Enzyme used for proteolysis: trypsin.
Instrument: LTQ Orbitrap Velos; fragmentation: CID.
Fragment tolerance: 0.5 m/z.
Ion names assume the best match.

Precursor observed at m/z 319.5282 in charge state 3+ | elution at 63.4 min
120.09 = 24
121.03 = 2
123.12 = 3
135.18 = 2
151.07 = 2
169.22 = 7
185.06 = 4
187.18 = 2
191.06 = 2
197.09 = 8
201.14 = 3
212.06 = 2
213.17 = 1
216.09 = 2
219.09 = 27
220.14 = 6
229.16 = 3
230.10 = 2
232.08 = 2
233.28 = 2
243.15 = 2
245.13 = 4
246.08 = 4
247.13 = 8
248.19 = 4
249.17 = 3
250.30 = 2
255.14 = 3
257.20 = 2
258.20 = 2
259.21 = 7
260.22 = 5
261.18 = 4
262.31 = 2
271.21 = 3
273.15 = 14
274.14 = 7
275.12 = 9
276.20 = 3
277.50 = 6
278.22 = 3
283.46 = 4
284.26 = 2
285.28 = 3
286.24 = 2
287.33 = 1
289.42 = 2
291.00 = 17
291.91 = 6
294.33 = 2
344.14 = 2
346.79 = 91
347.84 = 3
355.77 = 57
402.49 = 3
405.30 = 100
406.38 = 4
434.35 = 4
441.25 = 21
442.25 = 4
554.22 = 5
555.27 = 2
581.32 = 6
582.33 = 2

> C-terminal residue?
R, arginine.

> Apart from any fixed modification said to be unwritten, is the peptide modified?
Yes, list a heavy SILAC label on K6 and a heavy SILAC label on R7.

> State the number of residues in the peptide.
Peptide length = 7 residues.

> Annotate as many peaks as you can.
imm F 120.09; y1 185.06; a2 219.09; b2 247.13; y4++ 291.00; y5-H2O++ 346.79; y5++ 355.77; y6++ 405.30; y3 434.35; y4 581.32; y4 isotope 582.33

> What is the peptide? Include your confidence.
FVEFLK[Label:13C(6)15N(2)]R[Label:13C(6)15N(4)]
Est. probability: 0.95

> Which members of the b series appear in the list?
b2.

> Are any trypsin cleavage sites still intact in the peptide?
No.